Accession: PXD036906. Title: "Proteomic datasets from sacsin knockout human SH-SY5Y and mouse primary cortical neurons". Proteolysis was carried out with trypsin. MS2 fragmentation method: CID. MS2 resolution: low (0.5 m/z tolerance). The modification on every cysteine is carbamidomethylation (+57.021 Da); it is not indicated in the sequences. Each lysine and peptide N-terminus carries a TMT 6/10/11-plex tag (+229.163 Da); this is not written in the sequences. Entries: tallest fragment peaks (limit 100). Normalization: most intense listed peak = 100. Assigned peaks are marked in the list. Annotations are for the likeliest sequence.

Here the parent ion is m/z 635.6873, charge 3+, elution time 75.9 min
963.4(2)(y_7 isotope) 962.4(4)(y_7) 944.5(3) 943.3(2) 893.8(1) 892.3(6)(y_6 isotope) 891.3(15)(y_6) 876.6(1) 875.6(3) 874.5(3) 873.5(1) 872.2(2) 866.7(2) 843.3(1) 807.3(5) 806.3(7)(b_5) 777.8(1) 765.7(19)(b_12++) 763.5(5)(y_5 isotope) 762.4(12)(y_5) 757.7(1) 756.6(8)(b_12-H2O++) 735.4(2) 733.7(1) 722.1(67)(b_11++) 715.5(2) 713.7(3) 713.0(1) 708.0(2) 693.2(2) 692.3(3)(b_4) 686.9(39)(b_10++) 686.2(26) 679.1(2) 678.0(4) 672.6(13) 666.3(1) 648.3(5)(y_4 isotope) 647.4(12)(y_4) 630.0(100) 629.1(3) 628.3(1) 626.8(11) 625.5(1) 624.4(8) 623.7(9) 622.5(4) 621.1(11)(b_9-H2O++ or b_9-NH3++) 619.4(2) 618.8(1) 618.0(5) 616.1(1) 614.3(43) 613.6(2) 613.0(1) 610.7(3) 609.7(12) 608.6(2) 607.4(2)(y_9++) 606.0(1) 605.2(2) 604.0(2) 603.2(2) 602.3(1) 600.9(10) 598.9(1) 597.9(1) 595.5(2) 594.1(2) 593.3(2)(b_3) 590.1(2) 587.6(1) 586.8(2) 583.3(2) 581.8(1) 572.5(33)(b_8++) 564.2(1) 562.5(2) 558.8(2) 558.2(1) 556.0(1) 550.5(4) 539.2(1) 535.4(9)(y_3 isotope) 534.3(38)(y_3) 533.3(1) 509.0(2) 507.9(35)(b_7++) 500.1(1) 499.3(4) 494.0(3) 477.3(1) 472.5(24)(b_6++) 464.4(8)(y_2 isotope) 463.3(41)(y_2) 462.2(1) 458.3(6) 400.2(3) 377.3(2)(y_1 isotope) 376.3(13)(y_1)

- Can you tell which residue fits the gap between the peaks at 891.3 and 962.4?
  Observed difference: 71.1. Matching residue: alanine (A). Residue mass: 71.0.

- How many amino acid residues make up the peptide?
  Residue count: 13.

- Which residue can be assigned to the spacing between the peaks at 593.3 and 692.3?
  For a gap of 99.0, the match is valine (V), with residue mass 99.1.

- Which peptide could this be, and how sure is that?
  LSYVNHAEDLASK
P(correct): 99%

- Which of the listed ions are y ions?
  y1, y2, y3, y4, y5, y6, y7 and y9.

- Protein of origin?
  Cyclin-dependent kinase 14 (Cdk14, O35495), residues 386 to 398.

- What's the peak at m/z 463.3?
  The peak at m/z 463.3 is assigned to y_2, which represents the last 2 residues (SK), charge 1+.

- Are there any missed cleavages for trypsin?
  No site was missed.